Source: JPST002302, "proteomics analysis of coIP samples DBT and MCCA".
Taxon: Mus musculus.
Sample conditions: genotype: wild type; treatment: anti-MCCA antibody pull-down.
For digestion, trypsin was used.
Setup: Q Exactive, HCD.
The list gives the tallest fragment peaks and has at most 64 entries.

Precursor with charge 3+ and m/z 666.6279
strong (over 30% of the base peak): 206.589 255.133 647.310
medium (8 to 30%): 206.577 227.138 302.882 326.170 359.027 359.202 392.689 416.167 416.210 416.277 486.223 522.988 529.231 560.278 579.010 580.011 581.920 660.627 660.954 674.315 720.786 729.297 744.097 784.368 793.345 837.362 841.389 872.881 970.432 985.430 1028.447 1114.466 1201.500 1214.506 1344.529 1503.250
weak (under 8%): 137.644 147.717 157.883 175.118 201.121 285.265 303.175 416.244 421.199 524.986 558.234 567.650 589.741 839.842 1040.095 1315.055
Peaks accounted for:
175.118	y1
227.138	a2
255.133	b2
326.170	b3
359.202	y3
421.199	y8++
560.278	y5
581.920	y16+++
647.310	y6
660.627	parent-H2O+++
660.954	parent-NH3+++
720.786	y13-NH3++
729.297	y13++
784.368	y7
793.345	y14++
841.389	y8
970.432	y9
1028.447	b9
1214.506	b11
Proposed peptide: [Delta:H(2)C(2)]-IDASKNEEDEGHSNSSPR
How sure: 90%
PTMs: an acetaldehyde adduct on the N-terminus; Calculated monoisotopic mass: 1996.8722 Da; Cleavages seen: 11 of 17; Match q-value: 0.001; Protein match: Heterogeneous nuclear ribonucleoprotein D0 (Hnrnpd, Q60668); Protein's organism: Mus musculus